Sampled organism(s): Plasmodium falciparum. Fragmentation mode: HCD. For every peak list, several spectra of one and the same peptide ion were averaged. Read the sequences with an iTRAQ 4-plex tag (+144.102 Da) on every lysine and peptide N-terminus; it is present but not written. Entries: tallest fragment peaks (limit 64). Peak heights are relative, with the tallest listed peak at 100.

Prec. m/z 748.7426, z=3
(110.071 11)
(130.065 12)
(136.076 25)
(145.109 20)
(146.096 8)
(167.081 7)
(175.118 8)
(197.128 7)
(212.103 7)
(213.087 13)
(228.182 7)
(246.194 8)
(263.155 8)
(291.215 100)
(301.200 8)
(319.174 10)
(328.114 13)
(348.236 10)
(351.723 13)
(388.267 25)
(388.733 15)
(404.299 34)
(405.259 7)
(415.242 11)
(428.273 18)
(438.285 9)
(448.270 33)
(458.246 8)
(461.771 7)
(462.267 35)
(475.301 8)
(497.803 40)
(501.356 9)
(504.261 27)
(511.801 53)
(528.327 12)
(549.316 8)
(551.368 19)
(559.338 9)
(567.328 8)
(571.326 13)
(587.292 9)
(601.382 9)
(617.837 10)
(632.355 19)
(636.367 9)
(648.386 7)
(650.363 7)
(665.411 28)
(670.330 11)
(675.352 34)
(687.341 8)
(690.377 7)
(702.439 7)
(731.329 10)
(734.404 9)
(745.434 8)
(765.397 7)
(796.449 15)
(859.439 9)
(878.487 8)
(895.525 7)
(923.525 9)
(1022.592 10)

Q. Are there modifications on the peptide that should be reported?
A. No, there is none to report.

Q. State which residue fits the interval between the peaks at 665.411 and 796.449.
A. The gap amounts to 131.038; the matching residue is methionine (M) at residue mass 131.040.

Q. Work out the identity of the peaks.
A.
291.22	y1
511.80	b6(2+)
462.27	b5(2+)
404.30	y2
675.35	b9(2+)
665.41	y4
504.26	b3
145.11	cleaved tag
551.37	y3
388.73	b4(2+)
796.45	y5
328.11	internal PDD
213.09	internal PD
617.84	b8(2+)
1022.59	b6
923.53	b5
878.49	y6-NH3
648.39	y4-NH3
895.53	y6
197.13	internal VP

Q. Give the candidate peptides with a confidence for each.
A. MIDKFVPDDVMNFIK
Reliability: firm, 99%

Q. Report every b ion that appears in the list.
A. b3, b4, b5, b6, b8 and b9.

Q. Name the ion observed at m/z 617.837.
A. m/z 617.837 is labelled b8(2+), which refers to the first 8 residues (MIDKFVPD), charge 2+.